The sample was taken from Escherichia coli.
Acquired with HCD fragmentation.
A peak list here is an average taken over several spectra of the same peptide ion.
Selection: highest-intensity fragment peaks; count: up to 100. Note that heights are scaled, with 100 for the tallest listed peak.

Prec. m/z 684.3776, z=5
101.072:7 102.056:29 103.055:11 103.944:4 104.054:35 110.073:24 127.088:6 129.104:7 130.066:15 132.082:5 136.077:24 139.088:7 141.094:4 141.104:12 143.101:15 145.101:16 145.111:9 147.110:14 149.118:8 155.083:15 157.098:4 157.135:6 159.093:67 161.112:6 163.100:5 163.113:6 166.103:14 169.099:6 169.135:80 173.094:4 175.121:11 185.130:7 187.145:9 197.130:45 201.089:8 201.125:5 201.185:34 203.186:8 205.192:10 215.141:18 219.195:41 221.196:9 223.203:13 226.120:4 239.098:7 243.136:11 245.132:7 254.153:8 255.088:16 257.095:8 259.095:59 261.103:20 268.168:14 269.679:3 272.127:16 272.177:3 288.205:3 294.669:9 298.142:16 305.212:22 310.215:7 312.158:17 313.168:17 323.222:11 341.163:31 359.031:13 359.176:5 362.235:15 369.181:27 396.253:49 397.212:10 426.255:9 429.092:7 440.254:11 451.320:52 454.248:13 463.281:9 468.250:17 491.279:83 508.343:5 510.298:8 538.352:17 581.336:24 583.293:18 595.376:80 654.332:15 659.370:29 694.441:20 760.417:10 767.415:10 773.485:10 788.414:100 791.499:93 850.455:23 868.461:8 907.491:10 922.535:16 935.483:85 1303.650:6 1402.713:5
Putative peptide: (itraq8)-GEPAEFPVN(deam)GVIPGWIEALTLMPVGSK(itraq8)
Est. probability: 99%
Modified residues: an iTRAQ 8-plex tag on the N-terminus, deamidation on N9 and an iTRAQ 8-plex tag on K27 | Monoisotopic mass: 3416.8515 Da | Source protein: FKBP-type 22 kDa peptidyl-prolyl cis-trans isomerase (fklB, P0A9L3) | Residues: 144-170 | Order not fixed by the main ion series: P3-A4, P7-G10, I12-L21
Assignments:
- 451.320: y1
- 538.352: y2
- 269.679: y2²⁺
- 595.376: y3
- 694.441: y4
- 791.499: y5
- 396.253: y5²⁺
- 922.535: y6
- 362.235: b1
- 491.279: b2
- 659.370: b4
- 788.414: b5
- 935.483: b6
- 1303.650: b10
- 1402.713: b11
- 773.485: y5-H2O
- 463.281: a2
- 760.417: a5
- 907.491: a6
- 127.088: internal-PG-CO
- 129.104: internal-GV-CO
- 141.104: internal-PA-CO
- 155.083: internal-PG
- 157.098: internal-GV
- 157.135: internal-AL-CO
- 169.099: internal-PA
- 169.135: internal-PV-CO
- 173.094: internal-AE-CO
- 185.130: internal-AL
- 187.145: internal-LT-CO
- 197.130: internal-PV
- 201.089: internal-AE
- 215.141: internal-LT
- 243.136: internal-IE
- 245.132: internal-FP
- 254.153: internal-PVG
- 268.168: internal-IPG
- 272.127: internal-VN(deam)G
- 298.142: internal-EPA
- 310.215: internal-VIP
- 312.158: internal-PVN(deam)
- 341.163: internal-PGW
- 369.181: internal-PVN(deam)G
- 454.248: internal-IPGW
- 468.250: internal-PVN(deam)GV
- 581.336: internal-PVN(deam)GVI
- 583.293: internal-PGWIE
- 654.332: internal-PGWIEA
- 102.056: Imm-E
- 104.054: Imm-M
- 159.093: Imm-W
- 305.212: cleaved tag